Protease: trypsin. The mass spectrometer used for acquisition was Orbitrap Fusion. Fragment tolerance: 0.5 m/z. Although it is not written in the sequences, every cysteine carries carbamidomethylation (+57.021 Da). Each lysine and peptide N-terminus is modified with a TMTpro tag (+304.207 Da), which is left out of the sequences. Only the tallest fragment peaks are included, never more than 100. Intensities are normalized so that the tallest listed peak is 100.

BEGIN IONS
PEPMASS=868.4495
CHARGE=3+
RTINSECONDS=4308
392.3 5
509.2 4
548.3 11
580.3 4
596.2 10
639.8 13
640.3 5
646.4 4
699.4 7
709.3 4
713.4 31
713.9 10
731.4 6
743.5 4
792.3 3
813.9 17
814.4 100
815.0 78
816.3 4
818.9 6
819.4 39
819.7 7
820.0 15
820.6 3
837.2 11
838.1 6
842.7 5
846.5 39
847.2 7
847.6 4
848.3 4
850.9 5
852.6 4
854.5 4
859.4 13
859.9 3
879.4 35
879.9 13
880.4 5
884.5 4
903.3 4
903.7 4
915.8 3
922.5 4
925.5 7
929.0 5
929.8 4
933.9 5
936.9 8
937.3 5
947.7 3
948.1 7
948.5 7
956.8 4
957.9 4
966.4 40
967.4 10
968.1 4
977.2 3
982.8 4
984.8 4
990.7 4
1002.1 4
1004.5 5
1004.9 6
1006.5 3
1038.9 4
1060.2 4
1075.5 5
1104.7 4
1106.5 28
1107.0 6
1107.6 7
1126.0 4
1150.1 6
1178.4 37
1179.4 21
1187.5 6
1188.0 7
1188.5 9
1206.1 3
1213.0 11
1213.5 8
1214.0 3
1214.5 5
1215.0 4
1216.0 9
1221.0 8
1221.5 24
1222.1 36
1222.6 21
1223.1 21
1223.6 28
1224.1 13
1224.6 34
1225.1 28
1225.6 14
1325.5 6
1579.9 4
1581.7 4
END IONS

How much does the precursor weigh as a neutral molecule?
Subtract 1.00728 from the m/z and multiply the result by 3: 2602.327 Da.

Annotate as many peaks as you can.
509.2,y(4)+
596.2,y(5)+ +S
709.3,y(6)+ +L
837.2,y(7)+ +Q
966.4,y(8)+ +E
1178.4,y(10)+ +PD
1325.5,y(11)+ +F
879.4,y(12)++ +K
936.9,y(13)++ +D
1106.5,y(16)++ +PLE
392.3,b(1)+ +S
731.4,b(4)+ +PLE
846.5,b(5)+ +D
639.8,b(6)++ +K
713.9,b(7)++ +F
819.4,b(9)++ +PD
948.1,b(11)++ +EQ
1004.5,b(12)++ +L
838.1,y(7)+ isotope
967.4,y(8)+ isotope
1179.4,y(10)+ isotope

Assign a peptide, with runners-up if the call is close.
#1 SPLEDKFPDEQLSSSCR (prob. 0.99)

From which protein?
Dipeptidase (EGK_12917, A0A8J8XBJ6), residues 415 to 431.

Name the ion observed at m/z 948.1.
The identity of the m/z 948.1 peak is b(11)++: the first 11 residues (SPLEDKFPDEQ), charge 2+.

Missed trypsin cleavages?
1, on the C-terminal side of K6.